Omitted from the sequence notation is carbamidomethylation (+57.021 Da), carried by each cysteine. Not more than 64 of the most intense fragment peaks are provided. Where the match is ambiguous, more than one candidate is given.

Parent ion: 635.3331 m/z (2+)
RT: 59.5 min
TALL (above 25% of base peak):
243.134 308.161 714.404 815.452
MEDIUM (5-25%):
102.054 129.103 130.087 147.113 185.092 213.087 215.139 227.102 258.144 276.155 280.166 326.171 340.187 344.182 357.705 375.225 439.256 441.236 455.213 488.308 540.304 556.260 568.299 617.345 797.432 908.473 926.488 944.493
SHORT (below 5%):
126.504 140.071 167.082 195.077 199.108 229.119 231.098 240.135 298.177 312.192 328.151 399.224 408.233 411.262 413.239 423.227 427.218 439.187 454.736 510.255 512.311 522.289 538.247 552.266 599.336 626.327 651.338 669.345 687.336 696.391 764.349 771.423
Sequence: (-17.03)-QTLETPEIVEK
How sure: very high, 99%
Alternatives: none
Chemical formula: C56H92N12O21 | Monoisotopic mass: 1268.6500 Da | Precursor mass error: +1.3 ppm | Backbone bonds with an ion: 9 of 10 | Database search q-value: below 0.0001 | Protein's organism: Sordaria macrospora | Precursor neutral mass: 1268.652 Da | Residues whose order the peaks leave open: Q1-T2
Peaks accounted for: y(6) 714.404, y(7) 815.452, int(LE) 243.134, b(3)-H2O 308.161, y(3) 375.225, int(PEI) 340.187, b(3) 326.171, y(8)-H2O 926.488, int(PE) 227.102, b(2) 213.087, y(2) 276.155, b(5) 556.260, y(4) 488.308, y(8) 944.493, y(1) 147.113, b(4) 455.213, y(2)-H2O 258.144, y(6)++ 357.705, int(PEIVE) 568.299, imm E 102.054, int(PEIV) 439.256, y(5) 617.345, int(TLE) 344.182, int(LETP) 441.236, int(TL) 215.139, y(7)-H2O 797.432, a(2) 185.092, y(1)-NH3 130.087, y(1)-H2O 129.103, a(3) 298.177, int(ETP) 328.151, int(ET) 231.098, int(TP) 199.108, b(7)-H2O 764.349, b(5)-H2O 538.247, precursor-H2O++ 626.327, y(6)-H2O 696.391, a(4) 427.218, b(2)-H2O 195.077, y(7)-H2O++ 399.224, y(5)-H2O 599.336, y(7)++ 408.233, int(VE) 229.119

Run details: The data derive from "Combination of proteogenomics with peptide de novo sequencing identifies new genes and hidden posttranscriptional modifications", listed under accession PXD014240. This sample is of Sordaria macrospora origin. Sample details: strain: R19027 (wild type); genotype: wild type; genome: PRJNA391581; material: mycelium; time: 7 days; medium: BMM liquid medium; method: trypsin digestion, pH 8. Digestion: trypsin.